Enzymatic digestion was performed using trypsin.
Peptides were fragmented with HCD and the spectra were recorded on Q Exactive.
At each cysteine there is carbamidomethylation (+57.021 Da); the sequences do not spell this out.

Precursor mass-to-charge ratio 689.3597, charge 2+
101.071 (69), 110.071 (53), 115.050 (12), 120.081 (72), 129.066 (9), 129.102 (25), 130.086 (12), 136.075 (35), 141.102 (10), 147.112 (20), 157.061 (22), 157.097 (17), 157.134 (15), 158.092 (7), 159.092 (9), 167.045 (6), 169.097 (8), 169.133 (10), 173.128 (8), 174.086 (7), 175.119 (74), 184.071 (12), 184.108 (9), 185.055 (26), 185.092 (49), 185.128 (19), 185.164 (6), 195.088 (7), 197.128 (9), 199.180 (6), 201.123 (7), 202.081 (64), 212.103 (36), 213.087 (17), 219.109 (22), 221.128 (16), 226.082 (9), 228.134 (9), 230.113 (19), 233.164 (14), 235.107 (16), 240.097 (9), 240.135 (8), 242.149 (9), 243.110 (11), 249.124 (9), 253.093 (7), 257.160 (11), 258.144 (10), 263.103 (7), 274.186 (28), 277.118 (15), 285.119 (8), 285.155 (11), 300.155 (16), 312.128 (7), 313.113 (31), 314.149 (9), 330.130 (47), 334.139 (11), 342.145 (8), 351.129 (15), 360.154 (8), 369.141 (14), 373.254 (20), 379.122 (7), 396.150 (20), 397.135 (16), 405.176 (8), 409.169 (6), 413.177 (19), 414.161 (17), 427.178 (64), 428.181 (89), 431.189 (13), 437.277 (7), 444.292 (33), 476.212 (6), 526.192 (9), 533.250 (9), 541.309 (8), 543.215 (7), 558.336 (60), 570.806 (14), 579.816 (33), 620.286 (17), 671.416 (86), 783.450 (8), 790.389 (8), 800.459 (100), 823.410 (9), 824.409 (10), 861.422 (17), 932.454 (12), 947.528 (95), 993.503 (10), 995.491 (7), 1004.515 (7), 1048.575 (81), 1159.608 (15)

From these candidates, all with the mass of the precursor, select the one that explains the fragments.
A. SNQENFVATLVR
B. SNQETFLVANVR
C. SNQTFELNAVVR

Best fit: C
How many b and y ions does each candidate match? 4 for A, 6 for B and 11 for C.

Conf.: very high
Assigned peaks: 800.459: y7, 947.528: y8, 671.416: y6, 1048.575: y9, 175.119: y1, 120.081: immonium F, 101.071: immonium Q, 202.081: b2, 558.336: y5, 212.103: int QT-H2O, 579.816: y10-H2O^2, 444.292: y4, 313.113: b3-NH3, 274.186: y2, 185.055: b2-NH3, 373.254: y3, 413.177: b4-H2O, 230.113: int QT, 414.161: b4-NH3, 221.128: int TF-CO, 1159.608: y10-NH3, 277.118: int FE, 431.189: b4, 184.071: b2-H2O, 243.110: int NQ, 285.155: int NAV, 257.160: y2-NH3, 228.134: int LN, 249.124: int TF, 541.309: y5-NH3, 174.086: a2, 158.092: y1-NH3, 312.128: b3-H2O